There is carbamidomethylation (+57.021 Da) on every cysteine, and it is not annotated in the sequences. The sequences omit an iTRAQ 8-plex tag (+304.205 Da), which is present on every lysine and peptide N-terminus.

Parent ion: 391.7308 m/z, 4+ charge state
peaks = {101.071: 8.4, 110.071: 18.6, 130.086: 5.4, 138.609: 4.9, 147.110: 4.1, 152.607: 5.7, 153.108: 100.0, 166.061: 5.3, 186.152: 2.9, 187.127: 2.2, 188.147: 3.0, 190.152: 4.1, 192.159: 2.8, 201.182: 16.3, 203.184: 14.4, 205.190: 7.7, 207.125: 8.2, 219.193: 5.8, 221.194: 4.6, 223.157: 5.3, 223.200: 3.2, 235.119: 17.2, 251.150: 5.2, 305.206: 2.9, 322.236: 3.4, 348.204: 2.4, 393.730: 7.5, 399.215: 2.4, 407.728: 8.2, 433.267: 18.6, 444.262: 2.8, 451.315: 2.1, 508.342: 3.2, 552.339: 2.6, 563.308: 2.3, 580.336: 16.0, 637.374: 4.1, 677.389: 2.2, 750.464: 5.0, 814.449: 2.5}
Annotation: 451.32: y_1 +K | 508.34: y_2 +G | 637.37: y_3 +E | 750.46: y_4 +L | 444.26: y_5(2+) +H | 433.27: b_1 +Q | 580.34: b_2 +F | 677.39: b_3 +P | 814.45: b_4 +H | 407.73: b_4(2+) | 563.31: b_2-NH3 | 399.22: b_4-NH3(2+) | 552.34: a_2 | 348.20: internal PHL | 101.07: immonium Q | 110.07: immonium H
ID: QFPHLEGK - 0.99
Modified residues: only the fixed ones
Theoretical neutral mass: 1562.9030 Da
Precursor mass error: -5.7 ppm
Explained intensity: 30%
Cleavages seen: 7 of 7
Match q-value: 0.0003
Precursor neutral mass: 1562.894 Da

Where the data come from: Species: Capra hircus. The sample: strain: Anhui white goat; material: ovary; itraq mix: prepubertal and pubertal ovaries. Digestion protease: trypsin. The instrument was Q Exactive HF.